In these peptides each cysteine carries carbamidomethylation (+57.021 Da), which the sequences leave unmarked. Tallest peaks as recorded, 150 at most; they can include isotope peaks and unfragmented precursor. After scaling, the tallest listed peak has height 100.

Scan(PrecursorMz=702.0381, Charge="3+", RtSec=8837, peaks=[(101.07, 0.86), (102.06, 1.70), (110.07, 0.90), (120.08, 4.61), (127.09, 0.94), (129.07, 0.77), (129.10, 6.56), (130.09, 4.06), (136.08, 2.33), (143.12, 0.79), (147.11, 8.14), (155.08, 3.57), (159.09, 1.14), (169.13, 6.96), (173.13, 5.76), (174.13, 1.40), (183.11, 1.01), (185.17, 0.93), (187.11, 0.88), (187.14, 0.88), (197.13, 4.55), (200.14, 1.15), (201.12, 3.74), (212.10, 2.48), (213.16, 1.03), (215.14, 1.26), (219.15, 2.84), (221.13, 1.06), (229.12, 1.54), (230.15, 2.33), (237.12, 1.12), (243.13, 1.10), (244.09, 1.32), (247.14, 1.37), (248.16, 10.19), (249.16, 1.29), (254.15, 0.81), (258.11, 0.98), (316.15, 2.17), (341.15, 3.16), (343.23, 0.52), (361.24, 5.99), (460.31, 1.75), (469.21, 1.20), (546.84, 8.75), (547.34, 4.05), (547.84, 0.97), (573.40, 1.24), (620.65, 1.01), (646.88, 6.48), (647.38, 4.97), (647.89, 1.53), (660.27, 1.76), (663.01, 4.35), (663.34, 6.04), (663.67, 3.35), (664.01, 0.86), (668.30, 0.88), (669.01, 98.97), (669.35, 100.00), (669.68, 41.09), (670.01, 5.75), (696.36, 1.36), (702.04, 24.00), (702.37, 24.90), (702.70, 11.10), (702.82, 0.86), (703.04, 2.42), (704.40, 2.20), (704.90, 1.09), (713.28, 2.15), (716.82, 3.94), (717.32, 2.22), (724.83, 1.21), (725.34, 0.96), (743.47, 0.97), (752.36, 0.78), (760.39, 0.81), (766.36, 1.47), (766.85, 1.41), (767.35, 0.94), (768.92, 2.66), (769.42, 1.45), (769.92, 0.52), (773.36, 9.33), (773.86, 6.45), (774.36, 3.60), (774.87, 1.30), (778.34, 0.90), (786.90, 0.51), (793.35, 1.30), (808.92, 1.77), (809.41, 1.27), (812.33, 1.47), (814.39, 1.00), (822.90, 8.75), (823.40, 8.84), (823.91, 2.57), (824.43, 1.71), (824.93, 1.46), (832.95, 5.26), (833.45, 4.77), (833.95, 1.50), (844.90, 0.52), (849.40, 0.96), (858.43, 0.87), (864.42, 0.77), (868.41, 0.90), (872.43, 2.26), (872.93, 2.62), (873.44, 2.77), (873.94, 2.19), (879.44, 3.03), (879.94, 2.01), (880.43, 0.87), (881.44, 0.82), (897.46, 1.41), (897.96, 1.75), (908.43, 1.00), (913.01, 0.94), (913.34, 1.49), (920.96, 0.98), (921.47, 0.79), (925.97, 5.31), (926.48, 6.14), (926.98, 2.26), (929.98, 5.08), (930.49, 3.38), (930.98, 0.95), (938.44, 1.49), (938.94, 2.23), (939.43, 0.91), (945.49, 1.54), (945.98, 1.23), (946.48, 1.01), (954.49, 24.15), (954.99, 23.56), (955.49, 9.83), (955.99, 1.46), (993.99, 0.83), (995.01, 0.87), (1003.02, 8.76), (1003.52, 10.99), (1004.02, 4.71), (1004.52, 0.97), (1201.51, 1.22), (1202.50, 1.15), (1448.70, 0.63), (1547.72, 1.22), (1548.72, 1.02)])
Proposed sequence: VPGGEQEDAESRYLLVLTK - almost certain
Molecular formula: C92H150N24O32
Theoretical neutral mass: 2103.0848 Da
Precursor mass error: +3.6 ppm
Intensity explained: 79%
Protein: E3 ubiquitin-protein ligase RNF213 (RNF213, Q63HN8)
Position in protein: 3029-3047
Neutral mass: 2103.092 Da
Marked peaks: 147.11 is y1+, 248.16 is y2+, 361.24 is y3+, 460.31 is y4+, 573.40 is y5+, 546.84 is y9++, 646.88 is y11++, 704.40 is y12++, 768.92 is y13++, 832.95 is y14++, 897.46 is y15++, 925.97 is y16++, 954.49 is y17++, 1003.02 is y18++, 669.01 is y18+++, 197.13 is b2+, 254.15 is b3+, 766.36 is b14++, 822.90 is b15++, 872.43 is b16++, 129.10 is y1-H2O+, 130.09 is y1-NH3+, 230.15 is y2-H2O+, 343.23 is y3-H2O+, 824.43 is y14-NH3++, 945.49 is y17-H2O++, 814.39 is b15-NH3++, 169.13 is a2+, 696.36 is p-NH3+++, 702.04 is p+++, 212.10 is internal PGG, 244.09 is internal GGE, 341.15 is internal PGGE, 469.21 is internal PGGEQ, 101.07 is imm. Q, 102.06 is imm. E, 136.08 is imm. Y, 249.16 is y2+ 13C, 547.34 is y9++ 13C, 547.84 is y9++ 13C2, 647.38 is y11++ 13C, 647.89 is y11++ 13C2, 669.35 is y18+++ 13C, 669.68 is y18+++ 13C2, 670.01 is y18+++ 13C3, 702.37 is p+++ 13C, 702.70 is p+++ 13C2, 703.04 is p+++ 13C3, 704.90 is y12++ 13C, 769.42 is y13++ 13C, 769.92 is y13++ 13C2, 823.40 is b15++ 13C, 833.45 is y14++ 13C, 833.95 is y14++ 13C2, 872.93 is b16++ 13C, 897.96 is y15++ 13C, 926.48 is y16++ 13C, 926.98 is y16++ 13C2, 945.98 is y17-H2O++ 13C, 946.48 is y17-H2O++ 13C2, 954.99 is y17++ 13C, 955.49 is y17++ 13C2, 955.99 is y17++ 13C3, 1003.52 is y18++ 13C, 1004.02 is y18++ 13C2, 1004.52 is y18++ 13C3

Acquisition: Biological source: Homo sapiens. The enzyme used for digestion was trypsin. Fragmentation by HCD.